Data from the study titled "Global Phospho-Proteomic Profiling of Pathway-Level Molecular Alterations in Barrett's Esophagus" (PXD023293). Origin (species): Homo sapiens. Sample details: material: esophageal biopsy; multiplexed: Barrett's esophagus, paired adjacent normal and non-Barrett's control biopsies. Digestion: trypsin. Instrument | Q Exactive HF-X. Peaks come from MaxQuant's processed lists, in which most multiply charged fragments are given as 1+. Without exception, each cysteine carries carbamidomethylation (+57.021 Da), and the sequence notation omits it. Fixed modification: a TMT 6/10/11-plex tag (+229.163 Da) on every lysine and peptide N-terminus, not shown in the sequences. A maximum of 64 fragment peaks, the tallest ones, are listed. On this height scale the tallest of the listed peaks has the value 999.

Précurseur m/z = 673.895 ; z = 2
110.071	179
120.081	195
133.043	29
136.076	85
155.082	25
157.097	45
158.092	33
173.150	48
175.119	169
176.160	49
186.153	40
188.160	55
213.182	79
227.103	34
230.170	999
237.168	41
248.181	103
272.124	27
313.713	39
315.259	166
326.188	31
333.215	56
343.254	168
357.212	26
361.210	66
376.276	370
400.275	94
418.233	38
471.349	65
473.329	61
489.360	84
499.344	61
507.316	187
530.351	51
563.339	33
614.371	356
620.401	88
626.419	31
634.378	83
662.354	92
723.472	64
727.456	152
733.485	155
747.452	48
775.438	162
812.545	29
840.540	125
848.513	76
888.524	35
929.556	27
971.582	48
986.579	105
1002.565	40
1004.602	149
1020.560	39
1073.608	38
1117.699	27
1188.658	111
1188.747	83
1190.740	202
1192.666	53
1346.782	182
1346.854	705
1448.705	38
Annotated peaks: 175.119 is y(1) +R | 929.556 is y(8) | 986.579 is y(9) +G | 361.210 is b(1) +M | 418.233 is b(2) +G | 662.354 is b(4) +PF | 775.438 is b(5) +L | 888.524 is b(6) +L | 1002.565 is b(7) +N | 1073.608 is b(8) +A | 158.092 is y(1)-NH3 | 333.215 is a(1) | 1346.782 is p | 120.081 is Imm-F | 230.170 is intact tag
Candidates, best first:
* MGPFLLNAVR - 90%
PTMs: only the fixed ones
Elemental formula: C59[13C]4H104N15[15N]O14S
Calculated monoisotopic mass: 1345.7743 Da
Intensity explained: 31%
From protein: TRPM8 channel-associated factor 2 (TCAF2, A6NFQ2)
Species: Homo sapiens
Observed mass: 1345.775 Da
Stretches of unproven order: P3-F4